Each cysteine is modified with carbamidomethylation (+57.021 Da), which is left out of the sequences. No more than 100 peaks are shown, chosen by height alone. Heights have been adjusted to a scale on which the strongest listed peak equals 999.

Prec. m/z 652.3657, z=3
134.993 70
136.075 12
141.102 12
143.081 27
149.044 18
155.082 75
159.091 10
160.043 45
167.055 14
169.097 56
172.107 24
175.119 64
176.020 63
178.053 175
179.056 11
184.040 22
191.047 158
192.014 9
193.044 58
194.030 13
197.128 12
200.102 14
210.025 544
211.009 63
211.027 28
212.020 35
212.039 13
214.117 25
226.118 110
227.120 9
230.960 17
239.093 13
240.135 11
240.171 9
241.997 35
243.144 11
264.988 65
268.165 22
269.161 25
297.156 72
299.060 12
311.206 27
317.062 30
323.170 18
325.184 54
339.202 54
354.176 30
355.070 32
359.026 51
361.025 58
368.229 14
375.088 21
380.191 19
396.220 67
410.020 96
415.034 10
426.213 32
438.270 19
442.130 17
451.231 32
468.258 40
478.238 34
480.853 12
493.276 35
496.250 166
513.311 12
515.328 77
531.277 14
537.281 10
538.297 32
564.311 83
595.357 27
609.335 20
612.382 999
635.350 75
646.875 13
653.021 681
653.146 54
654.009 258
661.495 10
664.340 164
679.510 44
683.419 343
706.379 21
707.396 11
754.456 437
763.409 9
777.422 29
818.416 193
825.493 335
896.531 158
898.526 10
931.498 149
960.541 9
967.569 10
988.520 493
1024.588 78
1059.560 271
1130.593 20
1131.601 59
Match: AGPAGAAPAPGLGAAAAAPGALVR
ID confidence: almost certain
Error: +0.2 ppm; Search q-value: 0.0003; From protein: Beta-1,3-N-acetylglucosaminyltransferase lunatic fringe (LFNG, Q8NES3); Position in protein: 46-69; Protein's organism: Homo sapiens; Termini: one end was not made by the enzyme
Marked peaks:
- 141.102: int. PA-CO
- 143.081: int. AA
- 155.082: int. GP
- 169.097: int. PA
- 175.119: y1
- 200.102: int. AGA
- 214.117: int. AAA
- 226.118: b3
- 227.120: b3 M+1
- 240.135: int. AAP
- 268.165: int. PGL
- 269.161: a4
- 297.156: b4
- 323.170: int. PAPG
- 325.184: int. PGLG
- 339.202: int. APGL
- 354.176: b5
- 438.270: int. PGALV
- 468.258: a7
- 478.238: b7-H2O
- 493.276: int. PAPGLG
- 496.250: b7
- 515.328: y5
- 595.357: y6-NH3
- 612.382: y6
- 664.340: b9
- 683.419: y7
- 754.456: y8
- 818.416: b11
- 825.493: y9
- 896.531: y10
- 931.498: b12
- 967.569: y11
- 988.520: b13
- 1024.588: y12
- 1059.560: b14
- 1130.593: b15

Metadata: The sample analysed here came from Homo sapiens. Sample details: material: eccrine sweat; clinical group: healthy. Cleavage enzyme: trypsin. The mass spectrometer was Q Exactive Plus. Fragment m/z values are singly charged equivalents where a charge could be assigned, and as recorded otherwise.